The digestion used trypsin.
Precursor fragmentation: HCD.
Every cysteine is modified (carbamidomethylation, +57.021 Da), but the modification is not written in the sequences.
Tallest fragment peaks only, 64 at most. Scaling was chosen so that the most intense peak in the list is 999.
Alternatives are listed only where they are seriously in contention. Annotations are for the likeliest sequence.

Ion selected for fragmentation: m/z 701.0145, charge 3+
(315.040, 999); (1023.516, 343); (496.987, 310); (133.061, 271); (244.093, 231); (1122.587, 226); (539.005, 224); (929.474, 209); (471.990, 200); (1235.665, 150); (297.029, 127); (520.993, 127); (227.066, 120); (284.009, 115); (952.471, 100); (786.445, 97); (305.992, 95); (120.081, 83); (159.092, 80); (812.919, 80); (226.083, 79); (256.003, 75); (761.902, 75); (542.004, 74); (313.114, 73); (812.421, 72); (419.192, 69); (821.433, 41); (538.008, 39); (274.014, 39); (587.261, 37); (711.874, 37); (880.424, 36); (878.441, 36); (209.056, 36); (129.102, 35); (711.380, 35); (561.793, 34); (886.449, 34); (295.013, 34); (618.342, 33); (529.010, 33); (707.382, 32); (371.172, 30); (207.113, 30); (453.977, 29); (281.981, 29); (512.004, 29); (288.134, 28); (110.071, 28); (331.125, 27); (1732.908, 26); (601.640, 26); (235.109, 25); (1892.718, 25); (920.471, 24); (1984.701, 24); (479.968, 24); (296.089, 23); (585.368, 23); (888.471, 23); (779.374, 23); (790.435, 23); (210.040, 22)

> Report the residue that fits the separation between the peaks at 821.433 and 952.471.
Observed difference: 131.038. Matching residue: methionine (M). Residue mass: 131.040.

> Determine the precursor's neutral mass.
Take the m/z, subtract 1.00728, multiply what remains by 3, and you get 2100.022 Da.

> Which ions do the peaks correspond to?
{"120.081": "imm(F)", "129.102": "y1-H2O", "159.092": "imm(W)", "226.083": "b2-H2O", "227.066": "b2-NH3", "244.093": "b2", "313.114": "b3-H2O", "331.125": "b3", "561.793": "y10^2", "618.342": "y11^2", "707.382": "y6", "711.380": "y12^2", "761.902": "y13^2", "812.421": "y14^2", "812.919": "y14^2 isotope", "821.433": "y7", "920.471": "y16-H2O^2", "929.474": "y16^2", "952.471": "y8", "1023.516": "y9", "1122.587": "y10", "1235.665": "y11"}

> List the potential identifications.
DQSFTTWLVAMNTTTKEK [very high, 99%]

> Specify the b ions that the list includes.
b2 and b3.